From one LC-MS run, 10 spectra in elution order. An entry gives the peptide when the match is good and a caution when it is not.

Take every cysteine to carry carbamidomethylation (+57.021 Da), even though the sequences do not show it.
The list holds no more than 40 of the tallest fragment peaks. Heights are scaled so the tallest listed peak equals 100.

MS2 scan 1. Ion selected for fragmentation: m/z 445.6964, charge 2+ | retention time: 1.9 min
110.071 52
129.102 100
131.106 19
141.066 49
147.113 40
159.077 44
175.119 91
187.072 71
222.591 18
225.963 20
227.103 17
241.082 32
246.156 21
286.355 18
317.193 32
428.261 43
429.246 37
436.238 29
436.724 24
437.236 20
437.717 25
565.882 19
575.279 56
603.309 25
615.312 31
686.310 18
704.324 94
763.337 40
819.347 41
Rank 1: ADEEEAAR
Estimated confidence: very likely, 95%
Neutral mass: 889.378 Da
Ions assigned:
704.324 y_6
175.119 y_1
187.072 b_2
575.279 y_5
159.077 a_2
819.347 y_7
317.193 y_3
246.156 y_2
686.310 y_6-H2O

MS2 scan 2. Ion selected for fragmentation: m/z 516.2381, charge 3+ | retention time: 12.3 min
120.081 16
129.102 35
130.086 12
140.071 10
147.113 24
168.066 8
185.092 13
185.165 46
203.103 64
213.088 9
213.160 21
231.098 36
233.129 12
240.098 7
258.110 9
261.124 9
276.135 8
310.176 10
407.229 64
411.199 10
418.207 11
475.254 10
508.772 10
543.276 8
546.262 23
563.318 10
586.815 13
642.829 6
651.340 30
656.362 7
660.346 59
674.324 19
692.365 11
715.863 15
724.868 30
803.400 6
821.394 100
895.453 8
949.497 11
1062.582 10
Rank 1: no reliable match
Neutral mass: 1545.692 Da

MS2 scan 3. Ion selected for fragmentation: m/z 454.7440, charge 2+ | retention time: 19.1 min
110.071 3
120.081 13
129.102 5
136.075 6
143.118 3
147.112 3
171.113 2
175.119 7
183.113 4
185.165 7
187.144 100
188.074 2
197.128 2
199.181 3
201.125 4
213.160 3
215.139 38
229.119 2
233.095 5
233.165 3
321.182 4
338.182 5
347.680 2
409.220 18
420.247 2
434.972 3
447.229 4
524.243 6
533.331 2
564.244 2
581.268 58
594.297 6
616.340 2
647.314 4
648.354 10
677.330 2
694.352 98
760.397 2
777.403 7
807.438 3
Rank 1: TLIGDAYR
Estimated confidence: near certain, 99%
Neutral mass: 907.473 Da
Ions assigned:
187.144 a_2
694.352 y_6
581.268 y_5
215.139 b_2
409.220 y_3
175.119 y_1
524.243 y_4
136.075 imm Y
338.182 y_2
143.118 int(IG-CO)
807.438 y_7
347.680 y_6++
677.330 y_6-NH3
171.113 int(IG)
197.128 b_2-H2O
564.244 y_5-NH3

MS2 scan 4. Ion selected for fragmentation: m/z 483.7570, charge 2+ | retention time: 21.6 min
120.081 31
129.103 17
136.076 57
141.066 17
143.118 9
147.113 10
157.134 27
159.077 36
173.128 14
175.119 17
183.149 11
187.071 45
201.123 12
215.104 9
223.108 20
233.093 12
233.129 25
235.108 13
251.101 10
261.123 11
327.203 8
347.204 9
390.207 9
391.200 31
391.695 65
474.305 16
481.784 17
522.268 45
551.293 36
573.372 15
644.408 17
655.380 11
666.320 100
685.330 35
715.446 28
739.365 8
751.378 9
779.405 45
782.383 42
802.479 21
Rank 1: ALPYYSPR
Estimated confidence: very likely, 85%
Neutral mass: 965.499 Da
Ions assigned:
391.695 y_6++
136.076 imm Y
522.268 y_4
782.383 y_6
685.330 y_5
157.134 a_2
175.119 y_1
Another precursor seems to contribute: YSAAVLVSR/2 at m/z 483.27, with b_2 251.101, y_4 474.305, y_5 573.372, y_6 644.408, y_7 715.446, y_8 802.479

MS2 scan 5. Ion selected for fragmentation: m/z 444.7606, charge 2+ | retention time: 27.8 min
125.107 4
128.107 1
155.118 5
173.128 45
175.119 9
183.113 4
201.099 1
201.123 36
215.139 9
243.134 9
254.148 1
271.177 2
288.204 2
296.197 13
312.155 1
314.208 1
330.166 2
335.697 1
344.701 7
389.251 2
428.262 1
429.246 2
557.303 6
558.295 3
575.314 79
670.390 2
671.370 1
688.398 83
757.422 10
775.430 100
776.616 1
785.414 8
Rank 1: LSLEGTLR
Estimated confidence: very likely, 95%
Neutral mass: 887.507 Da
Ions assigned:
775.430 y_7
688.398 y_6
575.314 y_5
173.128 a_2
201.123 b_2
296.197 b_3-H2O
757.422 y_7-H2O
175.119 y_1
243.134 int(LE)
215.139 int(TL)
344.701 y_6++
557.303 y_5-H2O
183.113 b_2-H2O
389.251 y_3
330.166 int(SLE)
429.246 y_4-NH3
288.204 y_2
670.390 y_6-H2O
271.177 y_2-NH3
335.697 y_6-H2O++
671.370 y_6-NH3
428.262 y_4-H2O
312.155 int(SLE-H2O)
314.208 b_3

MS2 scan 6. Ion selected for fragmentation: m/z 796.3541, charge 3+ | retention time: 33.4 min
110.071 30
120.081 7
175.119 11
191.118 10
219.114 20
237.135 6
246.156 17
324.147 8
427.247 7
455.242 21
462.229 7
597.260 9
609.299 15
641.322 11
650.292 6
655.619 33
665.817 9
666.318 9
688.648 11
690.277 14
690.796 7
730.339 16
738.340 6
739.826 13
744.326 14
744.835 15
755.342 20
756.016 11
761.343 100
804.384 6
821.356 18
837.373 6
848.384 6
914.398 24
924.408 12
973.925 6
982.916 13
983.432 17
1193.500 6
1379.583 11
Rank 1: no peptide assigned
Neutral mass: 2386.040 Da

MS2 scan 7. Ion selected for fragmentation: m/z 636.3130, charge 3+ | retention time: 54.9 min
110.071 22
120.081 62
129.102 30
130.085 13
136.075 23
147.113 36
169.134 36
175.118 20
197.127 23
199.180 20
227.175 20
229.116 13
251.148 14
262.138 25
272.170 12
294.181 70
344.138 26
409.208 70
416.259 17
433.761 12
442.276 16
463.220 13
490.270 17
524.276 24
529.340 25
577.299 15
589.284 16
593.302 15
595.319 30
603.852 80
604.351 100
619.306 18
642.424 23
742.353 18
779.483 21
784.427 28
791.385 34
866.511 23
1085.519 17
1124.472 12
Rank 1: no peptide assigned
Neutral mass: 1905.917 Da

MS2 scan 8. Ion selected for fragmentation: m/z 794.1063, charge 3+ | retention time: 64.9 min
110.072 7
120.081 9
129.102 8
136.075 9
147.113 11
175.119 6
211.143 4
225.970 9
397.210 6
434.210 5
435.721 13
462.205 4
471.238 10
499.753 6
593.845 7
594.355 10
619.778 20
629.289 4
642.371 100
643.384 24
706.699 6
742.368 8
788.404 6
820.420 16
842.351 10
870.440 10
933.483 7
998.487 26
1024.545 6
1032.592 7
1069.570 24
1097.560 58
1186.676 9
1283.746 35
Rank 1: RVEDEIQAGVPPGGSLLASPFLK
Estimated confidence: very likely, 90%
From protein: Uncharacterized protein (A0A8D3B7M5)
Protein positions: 28-50
Neutral mass: 2379.297 Da
Ions assigned:
642.371 y_13++
1097.560 b_10
1283.746 y_13
998.487 b_9
1069.570 a_10
435.721 b_7++
147.113 y_1
471.238 b_8++
870.440 b_7
1186.676 y_12
120.081 b_2-NH3++
129.102 y_1-H2O
742.368 b_6
1032.592 y_10
593.845 y_12++
499.753 b_9++
629.289 b_5

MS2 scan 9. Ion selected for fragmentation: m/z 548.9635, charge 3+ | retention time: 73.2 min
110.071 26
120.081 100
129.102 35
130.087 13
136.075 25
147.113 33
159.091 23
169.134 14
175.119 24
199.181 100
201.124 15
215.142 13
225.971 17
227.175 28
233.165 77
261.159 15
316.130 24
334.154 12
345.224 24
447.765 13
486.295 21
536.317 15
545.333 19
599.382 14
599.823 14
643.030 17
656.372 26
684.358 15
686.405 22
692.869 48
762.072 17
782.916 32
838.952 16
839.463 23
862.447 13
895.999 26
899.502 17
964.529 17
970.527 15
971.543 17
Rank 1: LFWEVFHSLPIEK
Estimated confidence: very likely, 95%
Neutral mass: 1643.869 Da
Ions assigned:
120.081 imm F
233.165 a_2
692.869 y_11++
129.102 y_1-H2O
147.113 y_1
110.071 imm H
316.130 int(WE)
159.091 imm W
686.405 y_6
486.295 y_4
684.358 y_11-NH3++
261.159 b_2
201.124 int(SL)
970.527 y_8
599.382 y_5
599.823 y_10++
130.087 y_1-NH3
334.154 int(FW)

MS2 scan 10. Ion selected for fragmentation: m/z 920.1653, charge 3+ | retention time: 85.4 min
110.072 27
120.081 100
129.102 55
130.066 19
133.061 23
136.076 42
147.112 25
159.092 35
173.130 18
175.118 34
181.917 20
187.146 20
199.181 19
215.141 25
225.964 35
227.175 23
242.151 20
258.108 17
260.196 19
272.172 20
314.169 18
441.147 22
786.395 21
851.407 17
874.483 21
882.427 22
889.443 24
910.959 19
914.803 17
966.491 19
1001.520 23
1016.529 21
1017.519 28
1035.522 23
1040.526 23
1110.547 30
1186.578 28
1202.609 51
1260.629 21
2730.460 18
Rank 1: no confident match
Neutral mass: 2757.474 Da

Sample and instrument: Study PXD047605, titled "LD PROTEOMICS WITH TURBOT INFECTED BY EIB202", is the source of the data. Sampled organism(s): Scophthalmus maximus. Conditions of this sample: material: liver lipid droplets; time: 48 hours post-injection; treatment: PBS injection (control). For digestion, trypsin was used. Precursors were fragmented using HCD; instrument: Q Exactive HF.